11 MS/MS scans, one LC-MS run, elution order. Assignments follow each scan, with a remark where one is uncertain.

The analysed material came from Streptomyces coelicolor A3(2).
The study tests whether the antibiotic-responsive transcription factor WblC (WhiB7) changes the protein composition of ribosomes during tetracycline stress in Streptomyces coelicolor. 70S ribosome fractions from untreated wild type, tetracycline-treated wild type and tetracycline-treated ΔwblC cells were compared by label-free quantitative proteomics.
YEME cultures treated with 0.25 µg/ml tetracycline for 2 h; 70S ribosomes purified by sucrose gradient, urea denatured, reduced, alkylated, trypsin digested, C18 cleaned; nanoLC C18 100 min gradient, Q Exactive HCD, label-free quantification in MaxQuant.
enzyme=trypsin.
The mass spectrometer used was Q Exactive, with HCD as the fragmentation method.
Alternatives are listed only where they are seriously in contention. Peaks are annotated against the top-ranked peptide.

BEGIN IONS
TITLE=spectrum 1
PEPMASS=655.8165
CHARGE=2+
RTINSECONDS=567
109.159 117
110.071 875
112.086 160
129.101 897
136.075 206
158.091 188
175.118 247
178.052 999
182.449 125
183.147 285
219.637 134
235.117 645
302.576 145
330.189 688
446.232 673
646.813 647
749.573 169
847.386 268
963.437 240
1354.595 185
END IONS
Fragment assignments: {"Imm-H": 110.071, "Imm-R-NH3": 112.086, "y1-NH3": 158.091, "y1": 175.118, "b2": 235.117, "b3-H2O": 330.189, "y4": 446.232, "precursor-H2O^2": 646.813, "b8-H2O": 847.386, "y9": 963.437}
Candidate: HPLTTEADSPSR, fairly high, 90%
Error: -5.9 ppm; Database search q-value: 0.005; Observed mass: 1309.618 Da

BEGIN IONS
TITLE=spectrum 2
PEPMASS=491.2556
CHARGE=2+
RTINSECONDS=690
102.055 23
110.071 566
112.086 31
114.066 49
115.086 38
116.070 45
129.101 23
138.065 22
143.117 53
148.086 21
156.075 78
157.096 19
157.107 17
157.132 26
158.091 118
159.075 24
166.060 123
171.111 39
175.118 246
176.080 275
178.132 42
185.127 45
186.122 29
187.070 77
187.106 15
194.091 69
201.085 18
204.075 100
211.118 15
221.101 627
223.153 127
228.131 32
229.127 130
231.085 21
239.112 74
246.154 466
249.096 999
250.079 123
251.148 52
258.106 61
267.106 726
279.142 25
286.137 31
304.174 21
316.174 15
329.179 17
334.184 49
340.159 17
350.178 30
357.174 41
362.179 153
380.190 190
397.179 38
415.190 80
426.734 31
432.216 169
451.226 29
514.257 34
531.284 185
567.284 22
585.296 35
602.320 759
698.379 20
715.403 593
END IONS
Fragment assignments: {"a1": 102.055, "Imm-H": 110.071, "Imm-R-NH3": 112.086, "int VG-CO": 129.101, "int AV-CO": 143.117, "int VG": 157.096, "y1-H2O": 157.107, "int IA-CO": 157.132, "y1-NH3": 158.091, "int GE-CO": 159.075, "int AV": 171.111, "y1": 175.118, "int IA": 185.127, "int GE": 187.070, "int EA": 201.085, "int HI-CO": 223.153, "int AVG": 228.131, "y2-NH3": 229.127, "a2": 239.112, "y2": 246.154, "b2-H2O": 249.096, "int HI": 251.148, "int GEA": 258.106, "b2": 267.106, "int VGE": 286.137, "int AVGE": 357.174, "b3-H2O": 362.179, "b3": 380.190, "y4-NH3": 415.190, "y8^2": 426.734, "y4": 432.216, "b4": 451.226, "y5-NH3": 514.257, "y5": 531.284, "y6-NH3": 585.296, "y6": 602.320, "y7-NH3": 698.379, "y7": 715.403}
Candidate: EHIAVGEAR, high, 99%
Error: -7.4 ppm; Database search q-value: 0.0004; Observed mass: 980.497 Da

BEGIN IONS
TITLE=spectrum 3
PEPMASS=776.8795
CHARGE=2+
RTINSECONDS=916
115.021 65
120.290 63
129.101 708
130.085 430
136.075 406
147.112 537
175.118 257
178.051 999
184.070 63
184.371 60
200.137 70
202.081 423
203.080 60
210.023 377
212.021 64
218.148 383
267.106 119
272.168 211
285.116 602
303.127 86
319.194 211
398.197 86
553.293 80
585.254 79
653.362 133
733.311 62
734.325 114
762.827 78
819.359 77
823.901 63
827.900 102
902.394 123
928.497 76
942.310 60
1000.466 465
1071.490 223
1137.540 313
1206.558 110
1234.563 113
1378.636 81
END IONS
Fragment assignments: {"y1-H2O": 129.101, "y1-NH3": 130.085, "Imm-Y": 136.075, "y1": 147.112, "b2-H2O": 184.070, "y2-H2O": 200.137, "b2": 202.081, "y2": 218.148, "b3-H2O": 285.116, "b3": 303.127, "y3": 319.194, "b4-H2O": 398.197, "y5": 553.293, "int PTRDD": 585.254, "b9": 1000.466, "b10": 1071.490, "y10": 1137.540, "a11": 1206.558, "b11": 1234.563}
Candidate: NSTLPTRDDAYTAK, high, 99%
Error: -5.4 ppm; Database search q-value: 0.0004; Observed mass: 1551.744 Da

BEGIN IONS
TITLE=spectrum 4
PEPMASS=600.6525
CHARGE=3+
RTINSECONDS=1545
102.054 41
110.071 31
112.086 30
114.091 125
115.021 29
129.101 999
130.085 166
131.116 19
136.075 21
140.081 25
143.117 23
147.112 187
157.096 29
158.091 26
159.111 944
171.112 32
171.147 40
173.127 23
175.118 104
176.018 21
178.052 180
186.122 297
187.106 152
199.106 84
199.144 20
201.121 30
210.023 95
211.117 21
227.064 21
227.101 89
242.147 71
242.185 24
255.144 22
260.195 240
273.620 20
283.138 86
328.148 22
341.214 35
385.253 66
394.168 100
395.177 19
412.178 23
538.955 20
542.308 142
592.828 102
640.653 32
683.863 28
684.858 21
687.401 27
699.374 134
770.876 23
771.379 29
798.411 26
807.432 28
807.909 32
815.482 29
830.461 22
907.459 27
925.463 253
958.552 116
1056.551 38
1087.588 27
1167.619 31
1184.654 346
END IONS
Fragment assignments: {"Imm-E": 102.054, "Imm-R-NH3": 112.086, "y1-H2O": 129.101, "y1-NH3": 130.085, "y1": 147.112, "a2": 159.111, "b2": 187.106, "y2-H2O": 242.185, "y2": 260.195, "int PET": 328.148, "y11^2": 592.828, "b13^2": 684.858, "y6": 687.401, "b15^2": 770.876, "b15^2+i": 771.379, "y15-H2O^2": 798.411, "y15^2": 807.432, "y9": 958.552, "y10": 1087.588, "y11-NH3": 1167.619, "y11": 1184.654}
Candidate: SVEDGKPETGIVRGDLK, fairly high, 90%
Error: -3.8 ppm; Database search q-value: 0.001; Observed mass: 1798.936 Da

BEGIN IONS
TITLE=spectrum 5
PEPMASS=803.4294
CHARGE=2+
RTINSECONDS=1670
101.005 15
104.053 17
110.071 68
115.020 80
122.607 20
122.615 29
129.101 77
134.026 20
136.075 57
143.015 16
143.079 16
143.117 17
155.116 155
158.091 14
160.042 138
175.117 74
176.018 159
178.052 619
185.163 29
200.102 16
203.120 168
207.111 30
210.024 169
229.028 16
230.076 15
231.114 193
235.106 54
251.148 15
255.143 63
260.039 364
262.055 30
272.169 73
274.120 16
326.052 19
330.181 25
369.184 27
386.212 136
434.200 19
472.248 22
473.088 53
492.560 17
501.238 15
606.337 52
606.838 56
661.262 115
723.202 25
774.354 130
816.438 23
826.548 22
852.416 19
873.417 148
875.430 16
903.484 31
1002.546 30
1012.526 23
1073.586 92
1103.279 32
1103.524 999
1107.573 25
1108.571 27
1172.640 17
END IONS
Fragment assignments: {"Imm-Y": 136.075, "y1-NH3": 158.091, "y1": 175.117, "a2": 207.111, "b2": 235.106, "b4": 434.200, "y7": 816.438, "y8": 903.484, "y9": 1002.546, "y10": 1073.586, "b11": 1103.524, "y11": 1172.640}
Candidate: YAAQVAVSTPDSKLR, high, 99%
Error: -5.0 ppm; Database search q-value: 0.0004; Observed mass: 1604.844 Da

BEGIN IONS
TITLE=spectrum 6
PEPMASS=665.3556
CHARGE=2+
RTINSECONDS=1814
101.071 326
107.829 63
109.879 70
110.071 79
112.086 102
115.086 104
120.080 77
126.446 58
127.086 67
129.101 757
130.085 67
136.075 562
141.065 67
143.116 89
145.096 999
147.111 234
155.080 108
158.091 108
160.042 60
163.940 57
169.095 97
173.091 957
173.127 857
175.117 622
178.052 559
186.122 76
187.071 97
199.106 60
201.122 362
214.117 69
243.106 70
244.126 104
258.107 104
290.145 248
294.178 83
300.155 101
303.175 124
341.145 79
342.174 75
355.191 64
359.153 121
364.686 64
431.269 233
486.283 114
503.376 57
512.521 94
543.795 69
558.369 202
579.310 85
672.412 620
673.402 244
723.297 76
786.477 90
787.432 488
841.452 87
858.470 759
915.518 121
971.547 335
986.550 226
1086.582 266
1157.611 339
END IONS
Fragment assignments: {"Imm-Q": 101.071, "Imm-R-NH3": 112.086, "a2": 145.096, "b2-H2O": 155.080, "y1-NH3": 158.091, "b2": 173.091, "y1": 175.117, "int AD": 187.071, "b3": 244.126, "int AAD": 258.107, "int ADL": 300.155, "y2": 303.175, "b4-H2O": 341.145, "b4": 359.153, "y3": 431.269, "y8^2": 486.283, "y9^2": 543.795, "y10^2": 579.310, "y5": 672.412, "y6": 787.432, "y7-NH3": 841.452, "y7": 858.470, "y8": 971.547, "y9": 1086.582, "y10": 1157.611}
Candidate: TAADLADQLKQR, high, 99%
Error: -6.1 ppm; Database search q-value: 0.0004; Observed mass: 1328.697 Da

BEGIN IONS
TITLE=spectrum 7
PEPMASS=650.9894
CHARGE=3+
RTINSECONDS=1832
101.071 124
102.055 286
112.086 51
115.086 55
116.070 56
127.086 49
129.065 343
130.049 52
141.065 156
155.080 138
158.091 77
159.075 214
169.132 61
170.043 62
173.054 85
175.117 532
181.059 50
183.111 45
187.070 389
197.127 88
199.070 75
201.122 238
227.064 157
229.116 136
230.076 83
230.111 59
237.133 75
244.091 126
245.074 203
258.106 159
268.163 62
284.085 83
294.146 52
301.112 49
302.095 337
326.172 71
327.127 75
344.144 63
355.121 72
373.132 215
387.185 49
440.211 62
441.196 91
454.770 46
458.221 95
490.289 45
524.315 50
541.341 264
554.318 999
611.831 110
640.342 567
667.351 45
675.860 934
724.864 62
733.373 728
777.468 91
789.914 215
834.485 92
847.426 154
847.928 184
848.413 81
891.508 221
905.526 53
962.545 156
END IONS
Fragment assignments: {"a2": 101.071, "Imm-E": 102.055, "Imm-R-NH3": 112.086, "int GP-CO": 127.086, "b2": 129.065, "int GP": 155.080, "y1-NH3": 158.091, "int GE-CO": 159.075, "int GD": 173.054, "y1": 175.117, "int GE": 187.070, "int DL-CO": 201.122, "int ED-H2O": 227.064, "int DL": 229.116, "int GDG": 230.076, "a3": 230.111, "int DAG": 244.091, "int ED": 245.074, "b3": 258.106, "int PGL": 268.163, "int GED-H2O": 284.085, "int AGDG": 301.112, "int GED": 302.095, "int DLD": 344.144, "b4-H2O": 355.121, "b4": 373.132, "y9^2": 454.770, "y10^2": 490.289, "y5-NH3": 524.315, "y5": 541.341, "y12^2": 554.318, "y13^2": 611.831, "y14^2": 640.342, "y15-NH3^2": 667.351, "y15^2": 675.860, "y16-NH3^2": 724.864, "y16^2": 733.373, "y7-NH3": 777.468, "y17^2": 789.914, "y8-NH3": 834.485, "y18^2": 847.426, "y18^2+i": 847.928, "y9-NH3": 891.508, "y10-NH3": 962.545}
Candidate: AGEDLDAGDGAAGGPRPGLVR, high, 99%
Error: -4.7 ppm; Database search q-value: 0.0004; Observed mass: 1949.946 Da

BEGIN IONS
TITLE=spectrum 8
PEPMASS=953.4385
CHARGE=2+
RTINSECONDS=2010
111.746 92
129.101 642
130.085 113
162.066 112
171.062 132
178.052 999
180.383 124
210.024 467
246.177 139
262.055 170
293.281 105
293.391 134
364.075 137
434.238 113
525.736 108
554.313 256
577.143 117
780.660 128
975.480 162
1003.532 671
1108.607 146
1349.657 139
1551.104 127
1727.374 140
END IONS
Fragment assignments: {"y9": 1003.532, "y11": 1349.657}
Candidate: AGNENAWC[+57.0215]PPNAQHALR, low, 60%; or none of these, low, 40%
Observed mass: 1904.862 Da

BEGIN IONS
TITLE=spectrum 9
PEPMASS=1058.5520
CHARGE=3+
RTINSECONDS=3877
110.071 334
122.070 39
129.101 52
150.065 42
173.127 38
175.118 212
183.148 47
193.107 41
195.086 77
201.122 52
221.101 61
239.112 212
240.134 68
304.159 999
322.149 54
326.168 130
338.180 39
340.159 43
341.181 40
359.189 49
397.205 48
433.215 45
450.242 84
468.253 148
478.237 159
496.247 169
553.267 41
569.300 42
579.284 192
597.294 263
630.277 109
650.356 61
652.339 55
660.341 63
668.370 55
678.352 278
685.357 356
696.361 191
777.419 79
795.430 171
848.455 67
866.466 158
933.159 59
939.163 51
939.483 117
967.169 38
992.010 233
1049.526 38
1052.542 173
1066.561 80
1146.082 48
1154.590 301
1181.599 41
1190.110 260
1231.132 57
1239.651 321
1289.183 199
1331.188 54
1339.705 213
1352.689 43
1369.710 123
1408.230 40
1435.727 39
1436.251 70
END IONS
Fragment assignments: {"Imm-H": 110.071, "int SL-CO": 173.127, "y1": 175.118, "int SL": 201.122, "int TH-H2O": 221.101, "int TH": 239.112, "b3-H2O": 240.134, "y2": 304.159, "int THT-H2O": 322.149, "int PID": 326.168, "int HTV": 338.180, "int THT": 340.159, "b4-H2O": 341.181, "b4": 359.189, "int APID": 397.205, "a5": 468.253, "b5-H2O": 478.237, "b5": 496.247, "a6": 569.300, "b6-H2O": 579.284, "b6": 597.294, "y5": 630.277, "a7": 668.370, "b7-H2O": 678.352, "y12^2": 685.357, "b7": 696.361, "b8-H2O": 777.419, "b8": 795.430, "b9-H2O": 848.455, "b9": 866.466, "y18^2": 992.010, "y19^2": 1049.526, "precursor-H2O^3": 1052.542, "y21-NH3^2": 1146.082, "y21^2": 1154.590, "y22-NH3^2": 1181.599, "y22^2": 1190.110, "y23-NH3^2": 1231.132, "y23^2": 1239.651, "y24^2": 1289.183, "y25-NH3^2": 1331.188, "y25^2": 1339.705, "y12-NH3": 1352.689, "y12": 1369.710, "y26^2": 1408.230, "b28^2": 1435.727}
Candidate: GSLTHTVVAPIDIAKGEDGVLNVTRPNDER, fairly high, 90%
Error: -4.2 ppm; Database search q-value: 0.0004; Observed mass: 3172.634 Da

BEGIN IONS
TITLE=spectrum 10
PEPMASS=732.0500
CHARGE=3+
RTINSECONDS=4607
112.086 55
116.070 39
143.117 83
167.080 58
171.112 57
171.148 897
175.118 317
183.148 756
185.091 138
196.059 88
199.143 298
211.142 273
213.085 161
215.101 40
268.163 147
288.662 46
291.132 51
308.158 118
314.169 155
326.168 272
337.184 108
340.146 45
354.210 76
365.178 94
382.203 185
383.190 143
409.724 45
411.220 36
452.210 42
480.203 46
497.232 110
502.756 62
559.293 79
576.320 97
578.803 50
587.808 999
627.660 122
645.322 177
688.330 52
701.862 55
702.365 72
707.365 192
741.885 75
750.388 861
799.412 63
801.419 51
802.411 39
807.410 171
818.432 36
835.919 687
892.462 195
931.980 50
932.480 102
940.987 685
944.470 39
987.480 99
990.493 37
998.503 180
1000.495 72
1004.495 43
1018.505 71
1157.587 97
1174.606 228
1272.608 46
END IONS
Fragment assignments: {"Imm-R-NH3": 112.086, "int LG-CO": 143.117, "int LG": 171.112, "a2": 171.148, "y1": 175.118, "int PL-CO": 183.148, "int DP-CO": 185.091, "b2": 199.143, "int PL": 211.142, "int DP": 213.085, "int VD": 215.101, "int PLG": 268.163, "y5^2": 288.662, "b3": 314.169, "int DPL": 326.168, "int PLGN": 382.203, "int DPLG": 383.190, "y7^2": 409.724, "b4": 411.220, "y9^2": 502.756, "y10^2": 559.293, "y5": 576.320, "y11-H2O^2": 578.803, "y11^2": 587.808, "y18^3": 627.660, "y12^2": 645.322, "y6-NH3": 688.330, "y13^2": 701.862, "y13^2+i": 702.365, "y14^2": 750.388, "y7-NH3": 801.419, "y15^2": 807.410, "y16^2": 835.919, "y17^2": 892.462, "y18-H2O^2": 931.980, "y18-NH3^2": 932.480, "y18^2": 940.987, "y9-NH3": 987.480, "y19^2": 998.503, "y9": 1004.495, "y11-NH3": 1157.587, "y11": 1174.606, "y12-NH3": 1272.608}
Candidate: VVDPLGNPIDGLGEIETSGRR, high, 99%
Error: -4.9 ppm; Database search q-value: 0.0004; Observed mass: 2193.128 Da

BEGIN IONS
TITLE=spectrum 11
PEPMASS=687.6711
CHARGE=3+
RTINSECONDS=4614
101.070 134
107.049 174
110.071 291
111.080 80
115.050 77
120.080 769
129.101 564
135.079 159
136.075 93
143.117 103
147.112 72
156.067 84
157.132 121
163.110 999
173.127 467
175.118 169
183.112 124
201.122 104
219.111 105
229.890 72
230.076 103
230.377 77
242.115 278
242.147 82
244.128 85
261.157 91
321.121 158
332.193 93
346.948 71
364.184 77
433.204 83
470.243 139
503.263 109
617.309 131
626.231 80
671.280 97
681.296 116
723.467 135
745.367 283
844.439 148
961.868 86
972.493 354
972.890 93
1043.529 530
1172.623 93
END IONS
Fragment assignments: {"Imm-Q": 101.070, "Imm-H": 110.071, "b2": 115.050, "Imm-F": 120.080, "y1": 175.118, "b3": 230.076, "int LFA": 332.193, "y6-H2O^2": 364.184, "y4": 470.243, "y5": 617.309, "y6": 745.367, "y7": 844.439, "y9": 972.493, "y10": 1043.529}
Candidate: GGDDTLFALQAGAVQFGTHR, fairly high, 90%
Error: -7.8 ppm; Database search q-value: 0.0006; Observed mass: 2059.991 Da